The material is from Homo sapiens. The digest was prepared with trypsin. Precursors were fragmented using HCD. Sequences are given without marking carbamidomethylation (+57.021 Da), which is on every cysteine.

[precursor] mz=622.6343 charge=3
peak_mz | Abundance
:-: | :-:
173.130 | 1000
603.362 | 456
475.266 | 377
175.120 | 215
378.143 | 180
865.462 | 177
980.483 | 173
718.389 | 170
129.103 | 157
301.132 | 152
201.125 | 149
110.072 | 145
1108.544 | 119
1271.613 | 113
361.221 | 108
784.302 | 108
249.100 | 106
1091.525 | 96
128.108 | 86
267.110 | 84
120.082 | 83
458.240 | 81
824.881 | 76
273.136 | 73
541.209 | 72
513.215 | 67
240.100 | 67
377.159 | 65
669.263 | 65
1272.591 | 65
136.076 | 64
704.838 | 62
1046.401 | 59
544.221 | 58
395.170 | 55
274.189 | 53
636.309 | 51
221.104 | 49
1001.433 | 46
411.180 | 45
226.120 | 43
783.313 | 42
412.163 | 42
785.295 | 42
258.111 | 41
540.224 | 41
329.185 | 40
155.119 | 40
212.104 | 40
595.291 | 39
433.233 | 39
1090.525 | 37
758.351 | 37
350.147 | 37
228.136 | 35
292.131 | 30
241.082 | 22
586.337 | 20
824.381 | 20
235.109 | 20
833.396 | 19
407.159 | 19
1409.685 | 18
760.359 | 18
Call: TVQEHYQDFDKNSVR, 99%
Mods: none
Molecular formula: C80H120N24O28
Monoisotopic mass: 1864.8704 Da
Bond coverage: 13 of 14
Source protein: Cytochrome P450 1A2 (CYP1A2, P05177)
Species: Homo sapiens
Precursor neutral mass: 1864.881 Da
Labelled peaks: 110.072 imm. H, 120.082 imm. F, 136.076 imm. Y, 173.130 a2, 175.120 y1, 201.125 b2, 228.136 internal VQ, 240.100 internal QE-H2O, 249.100 internal EH-H2O, 258.111 internal QE, 267.110 internal EH, 273.136 internal HY-CO, 274.189 y2, 292.131 internal YQ, 301.132 internal HY, 329.185 b3, 361.221 y3, 377.159 internal QEH-H2O, 395.170 internal QEH, 407.159 internal YQD, 433.233 y7^2+, 458.240 y4-NH3, 475.266 y4, 544.221 internal HYQD, 586.337 y5-NH3, 595.291 b5, 603.362 y5, 636.309 y10^2+, 704.838 y11^2+, 718.389 y6, 758.351 b6, 760.359 y12-H2O^2+, 824.381 y13-H2O^2+, 824.881 y13-NH3^2+, 833.396 y13^2+, 865.462 y7, 980.483 y8, 1001.433 b8, 1090.525 y9-H2O, 1091.525 y9-NH3, 1108.544 y9, 1271.613 y10